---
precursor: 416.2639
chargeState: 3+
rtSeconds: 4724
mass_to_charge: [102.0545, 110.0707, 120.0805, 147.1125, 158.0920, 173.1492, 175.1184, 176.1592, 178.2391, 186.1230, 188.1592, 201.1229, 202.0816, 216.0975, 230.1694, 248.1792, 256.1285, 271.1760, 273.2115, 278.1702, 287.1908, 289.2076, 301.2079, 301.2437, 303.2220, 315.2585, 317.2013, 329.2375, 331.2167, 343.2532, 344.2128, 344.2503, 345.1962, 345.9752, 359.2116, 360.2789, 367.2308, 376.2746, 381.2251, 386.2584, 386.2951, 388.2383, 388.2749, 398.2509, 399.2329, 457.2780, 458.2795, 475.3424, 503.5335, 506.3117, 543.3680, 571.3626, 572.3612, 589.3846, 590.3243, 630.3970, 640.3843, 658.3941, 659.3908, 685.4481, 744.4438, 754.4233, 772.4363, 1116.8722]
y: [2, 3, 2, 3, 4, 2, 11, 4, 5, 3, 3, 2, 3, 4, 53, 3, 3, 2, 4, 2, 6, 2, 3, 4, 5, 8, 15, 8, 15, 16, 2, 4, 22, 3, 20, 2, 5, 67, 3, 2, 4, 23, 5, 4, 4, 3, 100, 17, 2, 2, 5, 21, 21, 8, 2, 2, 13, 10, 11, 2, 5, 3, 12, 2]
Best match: (+229.16)-IDISNVK(+229.16) (50%); (+229.16)-LDISNVK(+229.16) (50%)
Precursor neutral mass: 1245.770 Da
Ions assigned under the best match: 201.1229 [int IS], 202.0816 [int SN], 230.1694 [intact tag], 315.2585 [a1], 343.2532 [b1], 376.2746 [y1], 458.2795 [b2], 475.3424 [y2], 543.3680 [a3], 571.3626 [b3], 572.3612 [y3-NH3], 589.3846 [y3], 630.3970 [a4], 640.3843 [b4-H2O], 658.3941 [b4], 659.3908 [y4-NH3], 744.4438 [a5], 754.4233 [b5-H2O], 772.4363 [b5]

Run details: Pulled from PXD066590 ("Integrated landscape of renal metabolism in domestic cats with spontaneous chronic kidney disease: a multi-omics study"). The origin of the sample is Felis catus. Recorded for this sample: material: kidney cortex. Protease used: trypsin. Instrument for these spectra: Orbitrap Fusion Lumos.